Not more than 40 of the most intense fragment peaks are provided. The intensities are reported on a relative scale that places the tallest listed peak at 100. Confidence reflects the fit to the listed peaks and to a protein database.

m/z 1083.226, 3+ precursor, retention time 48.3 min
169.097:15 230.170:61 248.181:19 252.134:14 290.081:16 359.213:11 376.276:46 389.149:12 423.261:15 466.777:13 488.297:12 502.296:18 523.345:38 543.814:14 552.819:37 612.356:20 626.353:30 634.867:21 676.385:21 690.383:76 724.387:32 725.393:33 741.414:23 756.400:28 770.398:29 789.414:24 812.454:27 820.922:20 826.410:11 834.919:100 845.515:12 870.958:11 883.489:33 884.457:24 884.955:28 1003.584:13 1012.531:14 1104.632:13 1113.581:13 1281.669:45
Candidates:
* (tmt)-EK(tmt)ESATFQC(cam)EVAQPATEAAW(diox)FK(tmt)	fairly confident
Molecular formula: C136[13C]12H226N31[15N]3O45S | Monoisotopic mass: 3246.6476 Da | Bonds covered: 18 of 21 | Protein: Obscurin (Obscn, A2AAJ9) | Position in protein: 344-365 | Neutral mass: 3246.656 Da
Fragment ions: 169.097 -> internal PA, 230.170 -> tag ion, 290.081 -> internal C(cam)E, 359.213 -> b1, 376.276 -> y1, 389.149 -> internal C(cam)EV, 423.261 -> b3 2+, 466.777 -> b4 2+, 502.296 -> b5 2+, 523.345 -> y2, 543.814 -> b6-H2O 2+, 552.819 -> b6 2+, 626.353 -> b7 2+, 690.383 -> b8 2+, 724.387 -> y3-NH3, 741.414 -> y3, 770.398 -> b9 2+, 812.454 -> y4, 826.410 -> b10-NH3 2+, 834.919 -> b10 2+, 845.515 -> b3, 883.489 -> y5, 884.457 -> b11 2+, 884.955 -> b11 2+ 13C, 1003.584 -> b5, 1012.531 -> y6, 1104.632 -> b6, 1113.581 -> y7, 1281.669 -> y9

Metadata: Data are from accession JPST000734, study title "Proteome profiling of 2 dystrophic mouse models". The biological source of the sample is Mus musculus. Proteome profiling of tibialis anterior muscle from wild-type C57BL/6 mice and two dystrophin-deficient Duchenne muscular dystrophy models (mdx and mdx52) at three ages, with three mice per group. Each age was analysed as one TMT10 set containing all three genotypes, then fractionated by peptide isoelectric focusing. Recorded for this sample: strain: C57BL/6 background; material: tibialis anterior muscle; health: mixed: healthy and Duchenne muscular dystrophy models; multiplexed genotypes: wild type, mdx, mdx52 (3 mice each); fraction: IEF fraction 47. Protease: trypsin. Fragment spectra were generated by HCD and measured on Q Exactive.